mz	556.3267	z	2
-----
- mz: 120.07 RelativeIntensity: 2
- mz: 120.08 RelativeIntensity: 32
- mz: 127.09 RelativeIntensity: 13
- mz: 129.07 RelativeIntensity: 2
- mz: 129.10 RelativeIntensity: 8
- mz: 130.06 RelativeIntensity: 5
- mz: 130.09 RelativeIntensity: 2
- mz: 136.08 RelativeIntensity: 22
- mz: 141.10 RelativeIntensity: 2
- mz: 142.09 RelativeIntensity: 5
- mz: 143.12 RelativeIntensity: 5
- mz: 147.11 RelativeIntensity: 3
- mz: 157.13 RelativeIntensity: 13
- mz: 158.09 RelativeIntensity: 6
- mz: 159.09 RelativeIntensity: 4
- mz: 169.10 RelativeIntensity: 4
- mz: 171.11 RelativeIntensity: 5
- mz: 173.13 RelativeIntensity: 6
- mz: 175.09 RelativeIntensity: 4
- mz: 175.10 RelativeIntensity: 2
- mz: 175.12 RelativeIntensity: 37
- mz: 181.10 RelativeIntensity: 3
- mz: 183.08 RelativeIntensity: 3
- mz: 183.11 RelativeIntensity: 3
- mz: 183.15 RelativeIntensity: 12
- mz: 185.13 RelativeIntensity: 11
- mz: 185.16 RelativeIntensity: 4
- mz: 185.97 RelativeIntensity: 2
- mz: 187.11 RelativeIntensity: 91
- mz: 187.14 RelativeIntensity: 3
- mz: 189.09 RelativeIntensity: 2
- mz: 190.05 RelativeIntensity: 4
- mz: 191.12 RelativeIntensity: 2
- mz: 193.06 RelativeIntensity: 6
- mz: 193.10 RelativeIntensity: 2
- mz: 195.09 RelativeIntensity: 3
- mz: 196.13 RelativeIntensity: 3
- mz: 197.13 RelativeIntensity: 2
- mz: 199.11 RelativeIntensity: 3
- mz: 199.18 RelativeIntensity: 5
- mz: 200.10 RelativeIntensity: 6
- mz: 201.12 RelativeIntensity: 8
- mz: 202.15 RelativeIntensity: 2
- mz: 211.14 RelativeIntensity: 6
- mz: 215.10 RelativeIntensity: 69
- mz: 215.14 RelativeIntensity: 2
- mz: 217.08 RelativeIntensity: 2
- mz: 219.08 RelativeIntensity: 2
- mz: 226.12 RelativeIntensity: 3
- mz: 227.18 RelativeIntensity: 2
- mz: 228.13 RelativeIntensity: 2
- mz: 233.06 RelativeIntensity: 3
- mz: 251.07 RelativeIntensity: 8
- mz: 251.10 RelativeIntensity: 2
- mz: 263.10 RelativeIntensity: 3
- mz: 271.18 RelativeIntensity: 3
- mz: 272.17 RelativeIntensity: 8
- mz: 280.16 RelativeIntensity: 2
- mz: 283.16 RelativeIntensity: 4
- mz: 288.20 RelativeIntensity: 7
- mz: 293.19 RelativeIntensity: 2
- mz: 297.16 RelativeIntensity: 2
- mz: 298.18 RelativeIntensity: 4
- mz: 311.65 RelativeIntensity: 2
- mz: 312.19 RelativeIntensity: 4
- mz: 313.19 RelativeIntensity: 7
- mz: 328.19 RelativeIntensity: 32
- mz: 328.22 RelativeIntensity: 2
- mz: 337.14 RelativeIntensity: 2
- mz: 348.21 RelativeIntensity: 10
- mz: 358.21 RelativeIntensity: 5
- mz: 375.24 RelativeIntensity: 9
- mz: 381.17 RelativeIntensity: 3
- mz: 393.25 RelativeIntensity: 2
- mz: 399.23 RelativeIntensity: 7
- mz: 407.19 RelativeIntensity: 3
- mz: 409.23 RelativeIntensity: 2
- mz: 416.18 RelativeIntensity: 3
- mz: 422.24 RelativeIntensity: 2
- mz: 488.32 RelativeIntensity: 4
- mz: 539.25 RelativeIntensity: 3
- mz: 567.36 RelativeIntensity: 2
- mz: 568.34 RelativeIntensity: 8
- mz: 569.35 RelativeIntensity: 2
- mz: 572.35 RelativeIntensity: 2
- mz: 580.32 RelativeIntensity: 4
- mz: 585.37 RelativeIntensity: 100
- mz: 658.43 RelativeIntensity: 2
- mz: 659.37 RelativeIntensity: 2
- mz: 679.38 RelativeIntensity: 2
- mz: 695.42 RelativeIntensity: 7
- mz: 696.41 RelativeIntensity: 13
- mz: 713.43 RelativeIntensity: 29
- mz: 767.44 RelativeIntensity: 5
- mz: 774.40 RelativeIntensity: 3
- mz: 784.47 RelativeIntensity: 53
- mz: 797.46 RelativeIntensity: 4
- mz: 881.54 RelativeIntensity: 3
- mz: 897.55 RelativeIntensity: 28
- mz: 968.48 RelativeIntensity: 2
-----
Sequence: DVLAQPLSLR
Confidence in the match: firm
Modified residues: none | Calculated mass: 1110.6397 Da | Explained intensity: 70% | Cleavages seen: 8 of 9 | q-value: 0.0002 | Taxon: Salpingoeca rosetta | Neutral mass: 1110.639 Da | Order not shown by the fragments: D1-V2
Labelled peaks: 175.12 = y1+ | 288.20 = y2+ | 375.24 = y3+ | 488.32 = y4+ | 585.37 = y5+ | 293.19 = y5++ | 713.43 = y6+ | 784.47 = y7+ | 897.55 = y8+ | 215.10 = b2+ | 328.19 = b3+ | 399.23 = b4+ | 158.09 = y1-NH3+ | 271.18 = y2-NH3+ | 358.21 = y3-NH3+ | 567.36 = y5-H2O+ | 568.34 = y5-NH3+ | 695.42 = y6-H2O+ | 696.41 = y6-NH3+ | 348.21 = y6-H2O++ | 767.44 = y7-NH3+ | 187.11 = a2+ | 157.13 = int LA-CO | 173.13 = int LS-CO | 183.11 = int LS-H2O | 183.15 = int PL-CO | 185.13 = int LA | 200.10 = int AQ | 201.12 = int LS | 211.14 = int PL | 226.12 = int QP | 280.16 = int PLS-H2O | 297.16 = int AQP | 298.18 = int PLS | 313.19 = int LAQ

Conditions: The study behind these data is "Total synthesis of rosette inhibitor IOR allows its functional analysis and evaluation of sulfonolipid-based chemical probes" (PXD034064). The digesting enzyme was trypsin.